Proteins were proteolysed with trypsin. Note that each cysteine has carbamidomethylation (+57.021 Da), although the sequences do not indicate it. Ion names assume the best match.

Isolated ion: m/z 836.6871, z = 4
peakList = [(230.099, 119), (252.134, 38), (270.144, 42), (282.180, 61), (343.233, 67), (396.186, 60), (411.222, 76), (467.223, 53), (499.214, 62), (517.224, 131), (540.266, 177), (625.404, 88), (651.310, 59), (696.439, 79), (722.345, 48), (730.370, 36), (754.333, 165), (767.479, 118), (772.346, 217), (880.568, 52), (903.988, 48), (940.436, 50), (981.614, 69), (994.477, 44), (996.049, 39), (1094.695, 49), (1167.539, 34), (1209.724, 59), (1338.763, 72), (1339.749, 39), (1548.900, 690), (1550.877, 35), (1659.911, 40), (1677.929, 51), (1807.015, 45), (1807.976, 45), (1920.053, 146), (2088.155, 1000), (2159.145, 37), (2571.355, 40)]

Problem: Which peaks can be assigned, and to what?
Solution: PAT-H2O internal (252.134), PAT internal (270.144), PAI internal (282.180), y3 (343.233), PAIE internal (411.222), b5-H2O (499.214), b5 (517.224), PAIEE internal (540.266), y6 (625.404), y7 (696.439), b8-H2O (754.333), y8 (767.479), b8 (772.346), y9 (880.568), y17²⁺ (903.988), b10 (940.436), y10 (981.614), y19²⁺ (996.049), y11 (1094.695), b13-H2O (1167.539), y12 (1209.724), y13 (1338.763), y15 (1548.900), y16-H2O (1659.911), y16 (1677.929), y18 (1920.053), y20 (2088.155)

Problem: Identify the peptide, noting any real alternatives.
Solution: TQTGEPSAPATGSAPAIEEPIEDLTLAAGPKPVK 0.99

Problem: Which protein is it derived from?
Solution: TUG ubiquitin-like domain-containing protein (SMACR_04581, A0A8S9A758), residues 205 to 238.

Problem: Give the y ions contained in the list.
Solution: y3, y6, y7, y8, y9, y10, y11, y12, y13, y15, y16, y17, y18, y19 and y20.

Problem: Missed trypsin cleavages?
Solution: None.